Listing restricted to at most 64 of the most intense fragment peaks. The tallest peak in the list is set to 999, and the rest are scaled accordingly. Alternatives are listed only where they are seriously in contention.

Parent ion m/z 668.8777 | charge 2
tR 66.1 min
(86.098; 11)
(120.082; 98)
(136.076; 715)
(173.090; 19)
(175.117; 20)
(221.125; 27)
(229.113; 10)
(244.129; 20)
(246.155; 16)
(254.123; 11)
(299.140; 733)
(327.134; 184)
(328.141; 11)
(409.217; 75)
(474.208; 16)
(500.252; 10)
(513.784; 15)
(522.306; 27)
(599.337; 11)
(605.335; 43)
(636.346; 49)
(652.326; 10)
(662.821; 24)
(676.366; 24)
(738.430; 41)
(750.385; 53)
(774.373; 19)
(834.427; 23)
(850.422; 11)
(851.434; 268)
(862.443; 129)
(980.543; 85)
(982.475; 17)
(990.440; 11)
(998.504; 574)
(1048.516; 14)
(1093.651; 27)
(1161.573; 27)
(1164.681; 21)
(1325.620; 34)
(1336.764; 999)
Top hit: TAALELANHLGVK - probable
Monoisotopic mass: 1335.7510 Da
Share of listed intensity explained: 27%
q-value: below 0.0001
Observed mass: 1335.741 Da
Assignments:
L/I immonium 86.098
b2 173.090
b3 244.129
b6 599.337
y7 738.430
y9 980.543
y10 1093.651
y11 1164.681
p 1336.764

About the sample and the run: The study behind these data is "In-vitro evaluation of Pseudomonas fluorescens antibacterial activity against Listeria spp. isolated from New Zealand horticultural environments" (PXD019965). Sample source (organism): Pseudomonas fluorescens. Cultures grown 24 h in BHI broth, pelleted; whole-cell lysates urea-denatured, cysteines alkylated with iodoacetamide, trypsin digested; nanoLC-MS/MS on TripleTOF 6600 with information-dependent acquisition, ProteinPilot search against UniProt P. fluorescens. Sample details: material: cells; medium: BHI broth; time: 24 h growth; extract: whole-cell lysate, tryptic digest. The proteins underwent trypsin digestion. These spectra were measured on TripleTOF 6600.